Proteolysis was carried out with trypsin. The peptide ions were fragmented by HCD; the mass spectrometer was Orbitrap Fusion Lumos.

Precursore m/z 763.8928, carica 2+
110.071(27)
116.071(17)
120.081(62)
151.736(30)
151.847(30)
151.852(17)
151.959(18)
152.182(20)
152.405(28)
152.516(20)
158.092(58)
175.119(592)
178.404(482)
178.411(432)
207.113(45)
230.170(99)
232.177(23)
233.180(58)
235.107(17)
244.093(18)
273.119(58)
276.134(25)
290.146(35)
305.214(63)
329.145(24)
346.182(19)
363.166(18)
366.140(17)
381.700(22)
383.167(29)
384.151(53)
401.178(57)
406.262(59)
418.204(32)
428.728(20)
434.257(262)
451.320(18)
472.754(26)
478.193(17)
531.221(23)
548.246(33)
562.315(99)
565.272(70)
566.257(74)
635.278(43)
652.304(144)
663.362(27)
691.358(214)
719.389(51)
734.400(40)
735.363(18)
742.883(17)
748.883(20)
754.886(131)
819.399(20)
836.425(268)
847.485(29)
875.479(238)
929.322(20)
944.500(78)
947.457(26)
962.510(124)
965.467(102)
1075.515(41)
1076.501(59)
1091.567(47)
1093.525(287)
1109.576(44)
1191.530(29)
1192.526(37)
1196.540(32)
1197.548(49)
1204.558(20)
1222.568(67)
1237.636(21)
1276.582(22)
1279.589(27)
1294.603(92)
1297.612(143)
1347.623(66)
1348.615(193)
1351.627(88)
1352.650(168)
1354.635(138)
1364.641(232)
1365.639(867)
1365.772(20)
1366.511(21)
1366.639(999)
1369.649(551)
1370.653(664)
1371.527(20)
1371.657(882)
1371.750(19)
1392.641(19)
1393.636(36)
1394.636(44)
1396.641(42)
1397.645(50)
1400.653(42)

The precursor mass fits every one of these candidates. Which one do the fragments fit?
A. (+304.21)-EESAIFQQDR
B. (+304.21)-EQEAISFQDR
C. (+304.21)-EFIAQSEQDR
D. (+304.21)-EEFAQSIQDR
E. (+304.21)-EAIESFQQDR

Chosen: B ((+304.21)-EQEAISFQDR). Matched fragment ions of the b and y series: 8 for A, 15 for B, 8 for C, 8 for D and 8 for E.

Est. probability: 99%
Interpreted peaks:
m/z 175.119: y1
m/z 290.146: y2
m/z 418.204: y3
m/z 565.272: y4
m/z 652.304: y5
m/z 836.425: y7
m/z 965.467: y8
m/z 1093.525: y9
m/z 434.257: b1
m/z 562.315: b2
m/z 691.358: b3
m/z 875.479: b5
m/z 962.510: b6
m/z 1109.576: b7
m/z 1237.636: b8
m/z 158.092: y1-17
m/z 273.119: y2-17
m/z 401.178: y3-17
m/z 548.246: y4-17
m/z 635.278: y5-17
m/z 819.399: y7-17
m/z 947.457: y8-18
m/z 1075.515: y9-18
m/z 1076.501: y9-17
m/z 944.500: b6-18
m/z 1091.567: b7-18
m/z 406.262: a1
m/z 663.362: a3
m/z 847.485: a5
m/z 754.886: p-18^2+
m/z 329.145: int. QEA
m/z 363.166: int. SFQ
m/z 478.193: int. SFQD
m/z 120.081: imm(F)
m/z 305.214: whole tag